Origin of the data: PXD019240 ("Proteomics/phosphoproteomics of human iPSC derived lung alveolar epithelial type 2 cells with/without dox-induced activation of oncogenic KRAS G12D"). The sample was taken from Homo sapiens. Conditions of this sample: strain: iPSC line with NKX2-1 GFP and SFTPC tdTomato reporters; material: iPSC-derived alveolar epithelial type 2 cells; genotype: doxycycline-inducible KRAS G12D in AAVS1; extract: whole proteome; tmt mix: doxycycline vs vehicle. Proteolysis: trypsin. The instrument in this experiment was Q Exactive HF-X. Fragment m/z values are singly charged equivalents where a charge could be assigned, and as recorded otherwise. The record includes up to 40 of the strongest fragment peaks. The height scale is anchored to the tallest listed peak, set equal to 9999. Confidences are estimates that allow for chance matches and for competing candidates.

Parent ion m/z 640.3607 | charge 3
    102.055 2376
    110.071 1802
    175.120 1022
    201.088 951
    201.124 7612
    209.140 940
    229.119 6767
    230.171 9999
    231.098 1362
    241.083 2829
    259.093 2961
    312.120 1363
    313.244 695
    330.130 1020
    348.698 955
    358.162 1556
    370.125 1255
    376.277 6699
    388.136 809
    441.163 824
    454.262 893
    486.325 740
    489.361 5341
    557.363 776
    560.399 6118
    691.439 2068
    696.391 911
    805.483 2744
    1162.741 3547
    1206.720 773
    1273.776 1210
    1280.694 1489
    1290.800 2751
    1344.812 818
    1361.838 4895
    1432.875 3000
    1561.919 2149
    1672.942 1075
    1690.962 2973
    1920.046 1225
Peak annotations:
376.277: y1 +K(+229.16)
489.361: y2 +L
560.399: y3 +A
691.439: y4 +M
805.483: y5 +N
1162.741: y6 +K(+229.16)
1290.800: y7 +Q
1361.838: y8 +A
1432.875: y9 +A
1561.919: y10 +E
1690.962: y11 +E
229.119: b2 +VE
358.162: b3 +E
1273.776: y7-NH3
1344.812: y8-NH3
1672.942: y11-H2O
201.124: a2
201.088: int. EA
231.098: int. EE-CO
241.083: int. EE-H2O
259.093: int. EE
312.120: int. EEA-H2O
330.130: int. EEA
370.125: int. EEE-H2O
388.136: int. EEE
486.325: int. QK(+229.16)
557.363: int. AQK(+229.16)
102.055: imm(E)
230.171: tag ion
Potential peptides:
1. VEEEAAQK(+229.16)NMALK(+229.16): 99%
Modifications: a TMT 6/10/11-plex tag on K8 and a TMT 6/10/11-plex tag on K13
Precursor error: +0.2 ppm
Explained intensity: 88%
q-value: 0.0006
Source protein: Myosin-9 (MYH9, P35579)
Location: 1092-1104
Measured neutral mass: 1918.060 Da
Order not shown by the fragments: V1-E2